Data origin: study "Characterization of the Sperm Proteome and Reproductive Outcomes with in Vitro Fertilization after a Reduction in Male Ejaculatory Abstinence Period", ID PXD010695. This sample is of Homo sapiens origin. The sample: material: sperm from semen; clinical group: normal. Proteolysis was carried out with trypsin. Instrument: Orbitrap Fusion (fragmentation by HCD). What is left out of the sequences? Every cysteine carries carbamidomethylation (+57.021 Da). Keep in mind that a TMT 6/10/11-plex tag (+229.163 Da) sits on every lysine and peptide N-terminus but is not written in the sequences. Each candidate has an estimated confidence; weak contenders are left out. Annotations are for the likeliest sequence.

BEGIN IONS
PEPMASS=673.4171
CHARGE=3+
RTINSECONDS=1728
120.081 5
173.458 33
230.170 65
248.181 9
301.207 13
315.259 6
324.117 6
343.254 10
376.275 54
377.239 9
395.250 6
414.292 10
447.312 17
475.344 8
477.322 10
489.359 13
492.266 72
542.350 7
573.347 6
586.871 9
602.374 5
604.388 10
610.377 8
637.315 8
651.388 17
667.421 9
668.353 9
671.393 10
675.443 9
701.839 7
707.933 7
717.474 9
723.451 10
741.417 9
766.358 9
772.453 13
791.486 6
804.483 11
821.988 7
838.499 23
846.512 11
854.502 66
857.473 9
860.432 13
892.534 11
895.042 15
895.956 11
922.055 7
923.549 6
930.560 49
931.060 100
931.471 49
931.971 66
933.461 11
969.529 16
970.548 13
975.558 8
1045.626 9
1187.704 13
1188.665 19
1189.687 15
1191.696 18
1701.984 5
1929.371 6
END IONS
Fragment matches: y1 at 376.28, y2 at 475.34, y3 at 604.39, y4 at 717.47, y5 at 846.51, y6 at 975.56, y8²⁺ at 723.45, y10²⁺ at 838.50, b1 at 343.25, b3 at 573.35, b6²⁺ at 586.87, b7²⁺ at 651.39, b8²⁺ at 707.93, b9²⁺ at 772.45, b10²⁺ at 821.99, a1 at 315.26, parent-H2O³⁺ at 667.42, tag ion at 230.17
Top hit: ITELKEEIEVK
Reliability: 0.99
Also possible: nothing close
Modifications: only the fixed ones | Elemental formula: C83[13C]12H163N16[15N]3O27 | Theoretical neutral mass: 2017.2279 Da | Explained intensity: 25% | Cleavages seen: 8 of 10 | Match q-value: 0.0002 | Source protein: Prefoldin subunit 4 (PFDN4, Q9NQP4) | Neutral mass: 2017.229 Da